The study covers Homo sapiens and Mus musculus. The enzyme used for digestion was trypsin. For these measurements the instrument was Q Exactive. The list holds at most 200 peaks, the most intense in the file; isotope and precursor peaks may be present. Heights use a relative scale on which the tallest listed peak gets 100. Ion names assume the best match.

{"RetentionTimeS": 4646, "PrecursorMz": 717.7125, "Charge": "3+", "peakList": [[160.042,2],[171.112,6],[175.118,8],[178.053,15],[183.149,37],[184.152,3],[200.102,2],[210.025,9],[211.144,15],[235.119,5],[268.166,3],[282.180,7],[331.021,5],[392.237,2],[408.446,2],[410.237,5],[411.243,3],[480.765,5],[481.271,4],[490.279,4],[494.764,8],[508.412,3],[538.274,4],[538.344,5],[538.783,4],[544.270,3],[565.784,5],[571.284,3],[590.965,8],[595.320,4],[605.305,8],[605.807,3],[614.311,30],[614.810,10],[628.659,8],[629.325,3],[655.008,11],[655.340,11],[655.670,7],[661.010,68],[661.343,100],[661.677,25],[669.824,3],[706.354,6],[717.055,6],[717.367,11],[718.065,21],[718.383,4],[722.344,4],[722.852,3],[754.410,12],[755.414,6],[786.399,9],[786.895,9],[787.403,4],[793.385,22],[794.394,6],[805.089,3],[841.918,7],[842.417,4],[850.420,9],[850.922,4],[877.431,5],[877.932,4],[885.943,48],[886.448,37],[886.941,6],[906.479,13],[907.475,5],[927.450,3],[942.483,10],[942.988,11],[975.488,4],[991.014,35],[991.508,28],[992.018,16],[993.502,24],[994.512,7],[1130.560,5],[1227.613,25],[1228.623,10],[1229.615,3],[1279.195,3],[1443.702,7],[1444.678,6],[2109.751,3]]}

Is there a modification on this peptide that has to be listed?
The answer is no.

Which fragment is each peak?
175.12 y_1 +R, 490.28 y_4 +ALM, 706.35 y_6 +SE, 793.39 y_7 +S, 993.50 y_9 +SL, 1130.56 y_10 +H, 565.78 y_10^2, 1227.61 y_11 +P, 614.31 y_11^2, 722.34 y_13^2 +SE, 786.40 y_14^2 +K, 850.42 y_15^2 +Q, 885.94 y_16^2 +A, 942.48 y_17^2 +I, 628.66 y_17^3, 991.01 y_18^2 +P, 661.01 y_18^3, 171.11 b_2 +AV, 268.17 b_3 +P, 975.49 y_9-18, 605.31 y_11-18^2, 669.82 y_12-18^2, 841.92 y_15-17^2, 877.43 y_16-17^2, 183.15 internal PI-28, 200.10 internal AQ, 211.14 internal PI, 235.12 internal PH, 282.18 internal PIA, 410.24 internal PIAQ, 184.15 internal PI-28 iso1, 411.24 internal PIAQ iso1, 605.81 y_11-18^2 iso1, 614.81 y_11^2 iso1, 661.34 y_18^3 iso1, 661.68 y_18^3 iso2, 786.90 y_14^2 iso1, 787.40 y_14^2 iso2, 794.39 y_7 iso1, 842.42 y_15-17^2 iso1, 850.92 y_15^2 iso1, 877.93 y_16-17^2 iso1, 886.45 y_16^2 iso1, 942.99 y_17^2 iso1, 991.51 y_18^2 iso1, 992.02 y_18^2 iso2, 994.51 y_9 iso1, 1228.62 y_11 iso1

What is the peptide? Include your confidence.
AVPIAQKSEPHSLSSEALMR 0.99